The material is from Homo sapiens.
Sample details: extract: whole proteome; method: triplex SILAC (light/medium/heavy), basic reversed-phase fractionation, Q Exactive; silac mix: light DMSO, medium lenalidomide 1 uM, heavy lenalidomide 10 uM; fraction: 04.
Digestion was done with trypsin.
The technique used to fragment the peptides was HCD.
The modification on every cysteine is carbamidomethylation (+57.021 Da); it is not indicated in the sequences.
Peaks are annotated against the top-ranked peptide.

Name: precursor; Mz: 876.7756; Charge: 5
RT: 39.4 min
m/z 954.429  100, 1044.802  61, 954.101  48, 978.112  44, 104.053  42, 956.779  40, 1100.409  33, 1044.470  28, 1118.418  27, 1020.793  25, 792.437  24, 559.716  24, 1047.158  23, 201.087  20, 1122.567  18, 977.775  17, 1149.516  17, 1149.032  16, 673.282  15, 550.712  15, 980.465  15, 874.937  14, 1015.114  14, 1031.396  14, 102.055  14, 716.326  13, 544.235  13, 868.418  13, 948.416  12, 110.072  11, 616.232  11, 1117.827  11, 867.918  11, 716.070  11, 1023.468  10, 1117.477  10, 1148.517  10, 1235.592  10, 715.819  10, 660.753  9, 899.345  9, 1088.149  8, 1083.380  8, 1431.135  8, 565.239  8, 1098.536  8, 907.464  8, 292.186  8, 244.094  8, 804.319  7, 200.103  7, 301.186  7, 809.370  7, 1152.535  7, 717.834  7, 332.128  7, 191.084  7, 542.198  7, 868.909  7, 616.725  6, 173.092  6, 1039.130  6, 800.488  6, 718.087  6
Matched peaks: immonium E 102.055, immonium M 104.053, immonium H 110.072, b2 200.103, y3 301.186, internal MAE 332.128, b5 544.235, internal PESNH 565.239, b6 673.282, y7 792.437, b8-NH3 899.345, y8 907.464, y25(3+) 954.101, y25(3+) M+1 954.429, y26(3+) 977.775, y26(3+) M+1 978.112, y27(3+) 1020.793, b9 1031.396, y28(3+) 1044.470, y28(3+) M+1 1044.802, y29(3+) 1088.149, b10-H2O 1100.409, b10 1118.418, y10 1122.567, y20(2+) 1148.517
Shortlist:
- QASEQENEDSMAEAPESNHPEDQETMETISQDPEHKGPK | probable, 90%
Modified residues: none | Molecular formula: C176H271N51O76S2 | Calculated mass: 4378.8350 Da | Precursor mass error: +1.5 ppm | Explained intensity: 57% | Backbone bonds with an ion: 14 of 38 | Organism: Homo sapiens | Measured neutral mass: 4378.842 Da | Order not shown by the fragments: Q1-A2, S3-Q5, N7-D9, P15-H19, P20-I29, S30-Q31, P33-K36, G37-K39